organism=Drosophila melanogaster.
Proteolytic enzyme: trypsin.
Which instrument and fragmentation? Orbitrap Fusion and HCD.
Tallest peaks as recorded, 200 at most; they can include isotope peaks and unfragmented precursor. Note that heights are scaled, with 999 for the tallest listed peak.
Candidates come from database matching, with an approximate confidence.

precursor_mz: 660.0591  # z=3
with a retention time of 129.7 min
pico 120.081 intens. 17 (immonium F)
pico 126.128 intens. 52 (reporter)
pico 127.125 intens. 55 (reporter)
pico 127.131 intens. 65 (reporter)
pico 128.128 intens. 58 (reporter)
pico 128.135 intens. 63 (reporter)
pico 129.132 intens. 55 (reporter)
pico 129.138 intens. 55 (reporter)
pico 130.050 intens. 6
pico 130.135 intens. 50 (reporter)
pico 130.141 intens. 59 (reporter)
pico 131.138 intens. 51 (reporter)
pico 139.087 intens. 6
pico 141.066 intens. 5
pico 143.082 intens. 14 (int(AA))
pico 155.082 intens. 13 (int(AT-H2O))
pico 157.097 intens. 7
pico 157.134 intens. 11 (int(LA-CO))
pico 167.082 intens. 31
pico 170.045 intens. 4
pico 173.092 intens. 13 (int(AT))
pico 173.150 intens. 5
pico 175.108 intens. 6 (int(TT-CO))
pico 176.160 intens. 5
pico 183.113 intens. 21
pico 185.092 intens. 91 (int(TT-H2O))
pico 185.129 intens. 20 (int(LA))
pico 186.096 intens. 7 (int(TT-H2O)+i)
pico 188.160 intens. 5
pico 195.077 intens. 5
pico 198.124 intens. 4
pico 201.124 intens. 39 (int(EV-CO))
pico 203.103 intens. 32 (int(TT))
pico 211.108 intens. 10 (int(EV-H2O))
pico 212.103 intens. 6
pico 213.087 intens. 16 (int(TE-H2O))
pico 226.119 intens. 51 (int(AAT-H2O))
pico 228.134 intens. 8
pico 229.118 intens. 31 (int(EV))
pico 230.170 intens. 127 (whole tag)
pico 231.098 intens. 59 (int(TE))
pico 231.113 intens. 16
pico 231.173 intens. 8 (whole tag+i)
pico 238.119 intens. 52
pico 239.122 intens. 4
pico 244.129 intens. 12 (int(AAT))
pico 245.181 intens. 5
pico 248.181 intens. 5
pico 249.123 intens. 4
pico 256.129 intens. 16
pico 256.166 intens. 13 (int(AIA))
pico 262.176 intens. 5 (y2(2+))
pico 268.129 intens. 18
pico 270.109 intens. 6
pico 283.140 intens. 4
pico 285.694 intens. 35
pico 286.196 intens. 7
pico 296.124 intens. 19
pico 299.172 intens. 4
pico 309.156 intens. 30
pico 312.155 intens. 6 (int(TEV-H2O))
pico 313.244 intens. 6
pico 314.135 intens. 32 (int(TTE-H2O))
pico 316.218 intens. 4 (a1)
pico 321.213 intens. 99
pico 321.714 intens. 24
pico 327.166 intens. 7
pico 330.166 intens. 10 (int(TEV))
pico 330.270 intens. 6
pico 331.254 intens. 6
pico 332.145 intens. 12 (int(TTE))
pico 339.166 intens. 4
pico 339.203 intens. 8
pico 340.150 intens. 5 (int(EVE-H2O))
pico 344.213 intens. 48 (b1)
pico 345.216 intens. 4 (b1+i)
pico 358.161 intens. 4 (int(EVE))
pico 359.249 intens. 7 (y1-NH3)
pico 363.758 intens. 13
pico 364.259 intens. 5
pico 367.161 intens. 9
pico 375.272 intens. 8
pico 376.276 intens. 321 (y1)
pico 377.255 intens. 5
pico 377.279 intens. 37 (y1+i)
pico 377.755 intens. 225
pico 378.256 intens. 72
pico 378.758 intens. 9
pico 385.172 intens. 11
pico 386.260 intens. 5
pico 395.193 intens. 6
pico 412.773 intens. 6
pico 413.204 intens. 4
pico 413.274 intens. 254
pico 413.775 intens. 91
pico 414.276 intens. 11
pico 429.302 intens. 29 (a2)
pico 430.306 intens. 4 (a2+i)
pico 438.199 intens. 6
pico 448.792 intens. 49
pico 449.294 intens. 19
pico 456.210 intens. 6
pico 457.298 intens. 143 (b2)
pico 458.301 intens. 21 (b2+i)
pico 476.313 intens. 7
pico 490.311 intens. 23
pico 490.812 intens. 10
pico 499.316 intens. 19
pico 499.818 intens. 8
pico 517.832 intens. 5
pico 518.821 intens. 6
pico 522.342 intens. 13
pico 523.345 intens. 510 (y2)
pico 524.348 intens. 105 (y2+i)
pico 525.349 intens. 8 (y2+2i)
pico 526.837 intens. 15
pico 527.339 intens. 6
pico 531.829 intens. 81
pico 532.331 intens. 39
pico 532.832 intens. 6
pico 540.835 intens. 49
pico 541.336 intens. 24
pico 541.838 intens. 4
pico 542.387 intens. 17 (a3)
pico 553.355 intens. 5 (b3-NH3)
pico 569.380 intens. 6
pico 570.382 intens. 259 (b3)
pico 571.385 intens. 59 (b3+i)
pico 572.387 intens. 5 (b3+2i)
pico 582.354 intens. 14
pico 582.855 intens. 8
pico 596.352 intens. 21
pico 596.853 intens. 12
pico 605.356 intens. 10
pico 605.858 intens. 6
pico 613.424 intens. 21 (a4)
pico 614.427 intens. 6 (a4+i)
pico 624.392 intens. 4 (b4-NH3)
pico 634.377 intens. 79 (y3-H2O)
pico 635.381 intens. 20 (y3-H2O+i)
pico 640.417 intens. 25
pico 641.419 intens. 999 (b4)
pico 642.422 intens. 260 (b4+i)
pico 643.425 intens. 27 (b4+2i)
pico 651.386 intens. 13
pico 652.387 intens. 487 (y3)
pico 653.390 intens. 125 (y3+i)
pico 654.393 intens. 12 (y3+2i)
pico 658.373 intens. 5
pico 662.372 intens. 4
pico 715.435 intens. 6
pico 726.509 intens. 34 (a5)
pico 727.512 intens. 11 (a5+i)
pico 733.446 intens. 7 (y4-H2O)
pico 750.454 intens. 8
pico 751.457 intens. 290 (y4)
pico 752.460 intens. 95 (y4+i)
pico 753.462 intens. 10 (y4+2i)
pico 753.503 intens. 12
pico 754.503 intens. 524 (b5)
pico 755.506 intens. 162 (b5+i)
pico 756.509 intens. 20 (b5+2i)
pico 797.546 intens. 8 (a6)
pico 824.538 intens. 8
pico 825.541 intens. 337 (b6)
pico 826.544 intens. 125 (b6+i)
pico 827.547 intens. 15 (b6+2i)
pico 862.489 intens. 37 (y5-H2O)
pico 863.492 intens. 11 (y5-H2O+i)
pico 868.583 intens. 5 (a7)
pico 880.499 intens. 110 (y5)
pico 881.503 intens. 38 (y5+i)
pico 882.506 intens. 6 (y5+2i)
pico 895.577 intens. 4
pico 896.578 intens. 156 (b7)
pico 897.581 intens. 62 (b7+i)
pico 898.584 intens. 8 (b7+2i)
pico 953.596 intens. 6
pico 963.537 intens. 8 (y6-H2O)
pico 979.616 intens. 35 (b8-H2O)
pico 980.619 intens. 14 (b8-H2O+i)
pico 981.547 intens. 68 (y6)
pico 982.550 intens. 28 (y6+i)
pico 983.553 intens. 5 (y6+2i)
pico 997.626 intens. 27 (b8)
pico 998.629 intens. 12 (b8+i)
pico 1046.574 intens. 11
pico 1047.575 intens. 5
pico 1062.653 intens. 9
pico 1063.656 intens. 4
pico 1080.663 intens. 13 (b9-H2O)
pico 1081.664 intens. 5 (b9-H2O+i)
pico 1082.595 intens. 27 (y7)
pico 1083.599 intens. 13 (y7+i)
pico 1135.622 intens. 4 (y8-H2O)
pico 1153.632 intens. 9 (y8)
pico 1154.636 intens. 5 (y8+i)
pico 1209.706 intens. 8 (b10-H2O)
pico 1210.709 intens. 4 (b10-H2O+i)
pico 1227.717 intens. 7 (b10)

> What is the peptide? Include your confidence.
{"(tmt)-NLLAIAATTEVEFK(tmt)": "near certain"}